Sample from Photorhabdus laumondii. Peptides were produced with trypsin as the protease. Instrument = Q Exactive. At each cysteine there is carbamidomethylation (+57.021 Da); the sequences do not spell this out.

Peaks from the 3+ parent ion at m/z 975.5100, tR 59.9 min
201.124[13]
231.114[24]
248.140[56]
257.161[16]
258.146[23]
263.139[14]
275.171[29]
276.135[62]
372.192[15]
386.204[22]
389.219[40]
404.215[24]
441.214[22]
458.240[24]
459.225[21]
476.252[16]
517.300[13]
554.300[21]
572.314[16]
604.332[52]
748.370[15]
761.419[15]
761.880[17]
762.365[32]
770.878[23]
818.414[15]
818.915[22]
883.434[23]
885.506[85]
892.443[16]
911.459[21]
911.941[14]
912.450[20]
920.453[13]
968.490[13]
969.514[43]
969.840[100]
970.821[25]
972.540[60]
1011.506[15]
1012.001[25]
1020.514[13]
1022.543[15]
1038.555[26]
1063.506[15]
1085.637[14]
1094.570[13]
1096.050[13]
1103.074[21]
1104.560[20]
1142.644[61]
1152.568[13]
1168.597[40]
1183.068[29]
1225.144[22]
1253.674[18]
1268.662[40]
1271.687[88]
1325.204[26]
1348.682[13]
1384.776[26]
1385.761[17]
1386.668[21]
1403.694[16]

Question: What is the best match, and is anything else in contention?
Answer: QFLSLMEKPDVDHIEGLSPAISIEQK [99%]

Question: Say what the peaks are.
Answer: 275.17: y2, 404.22: y3, 517.30: y4, 604.33: y5, 885.51: y8, 972.54: y9, 1142.64: y11, 1271.69: y12, 1384.78: y13, 761.42: y14++, 1038.56: y19++, 1103.07: y20++, 1168.60: y21++, 1225.14: y22++, 1268.66: y23++, 1325.20: y24++, 276.14: b2, 389.22: b3, 476.25: b4, 1403.69: b12, 770.88: b13++, 920.45: b16++, 1020.51: b18++, 1104.56: b20++, 257.16: y2-H2O, 258.15: y2-NH3, 386.20: y3-H2O, 1253.67: y12-H2O, 1094.57: y20-NH3++, 372.19: b3-NH3, 458.24: b4-H2O, 459.23: b4-NH3, 572.31: b5-NH3, 1386.67: b12-NH3, 761.88: b13-H2O++, 762.37: b13-NH3++, 818.41: b14-H2O++, 883.43: b15-NH3++, 911.94: b16-NH3++, 968.49: b17-NH3++, 1011.51: b18-H2O++, 1012.00: b18-NH3++, 1096.05: b20-NH3++, 248.14: a2, 969.51: prec-H2O+++, 969.84: prec-NH3+++, 201.12: int. LS, 818.92: b14-H2O++ iso1, 912.45: b16-NH3++ iso1, 1385.76: y13 iso1

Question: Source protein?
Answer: UvrABC system protein A (uvrA, A0A6L9JT17), residues 63 to 88.

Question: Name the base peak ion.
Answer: m/z 969.840 is due to prec-NH3+++, that is, the whole peptide after loss of ammonia.